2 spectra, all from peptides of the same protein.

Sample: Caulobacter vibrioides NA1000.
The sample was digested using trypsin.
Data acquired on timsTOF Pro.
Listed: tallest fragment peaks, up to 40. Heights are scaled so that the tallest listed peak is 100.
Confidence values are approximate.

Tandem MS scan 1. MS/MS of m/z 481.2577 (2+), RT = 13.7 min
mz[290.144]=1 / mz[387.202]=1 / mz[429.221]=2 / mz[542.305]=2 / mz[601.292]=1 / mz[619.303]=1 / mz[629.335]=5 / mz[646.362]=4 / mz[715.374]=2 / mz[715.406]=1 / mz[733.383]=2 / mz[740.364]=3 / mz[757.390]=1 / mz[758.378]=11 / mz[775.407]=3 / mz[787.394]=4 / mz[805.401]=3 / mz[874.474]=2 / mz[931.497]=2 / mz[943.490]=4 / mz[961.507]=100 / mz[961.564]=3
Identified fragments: 290.144 -> y(2), 646.362 -> y(5), 775.407 -> y(6), 874.474 -> y(7), 787.394 -> b(7), 429.221 -> y(3)-NH3, 542.305 -> y(4)-NH3, 629.335 -> y(5)-NH3, 757.390 -> y(6)-H2O, 758.378 -> y(6)-NH3, 961.507 -> p
Sequences that fit: {"SVESIRDR": "99%"}

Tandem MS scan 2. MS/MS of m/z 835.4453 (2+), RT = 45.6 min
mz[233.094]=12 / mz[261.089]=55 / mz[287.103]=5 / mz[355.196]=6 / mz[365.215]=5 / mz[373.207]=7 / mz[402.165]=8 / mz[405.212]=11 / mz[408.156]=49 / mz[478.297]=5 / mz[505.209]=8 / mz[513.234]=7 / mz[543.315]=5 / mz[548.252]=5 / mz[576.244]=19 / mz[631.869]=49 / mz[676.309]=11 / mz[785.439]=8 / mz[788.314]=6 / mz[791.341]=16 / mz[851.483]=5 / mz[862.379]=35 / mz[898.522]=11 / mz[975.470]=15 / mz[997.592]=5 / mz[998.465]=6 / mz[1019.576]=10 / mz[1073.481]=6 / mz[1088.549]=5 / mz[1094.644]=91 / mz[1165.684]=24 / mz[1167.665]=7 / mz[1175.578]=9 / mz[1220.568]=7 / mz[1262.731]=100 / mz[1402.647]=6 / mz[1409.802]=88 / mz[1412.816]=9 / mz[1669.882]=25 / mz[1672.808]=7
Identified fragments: 373.207 -> y(3), 543.315 -> y(5), 785.439 -> y(7), 898.522 -> y(8), 997.592 -> y(9), 1094.644 -> y(10), 1165.684 -> y(11), 1262.731 -> y(12), 631.869 -> y(12)²⁺, 1409.802 -> y(13), 261.089 -> b(2), 408.156 -> b(3), 505.209 -> b(4), 576.244 -> b(5), 355.196 -> y(3)-H2O, 233.094 -> a(2), 548.252 -> a(5), 1669.882 -> p, 365.215 -> int. PAPV
Sequences that fit: {"MEFPAPVIEIAVEPK": "99%"}

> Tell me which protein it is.
Elongation factor G (fusA, B8H414).

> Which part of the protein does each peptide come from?
SVESIRDR (147-154), MEFPAPVIEIAVEPK (402-416).

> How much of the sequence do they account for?
Together they cover 23 out of 692 residues (3%).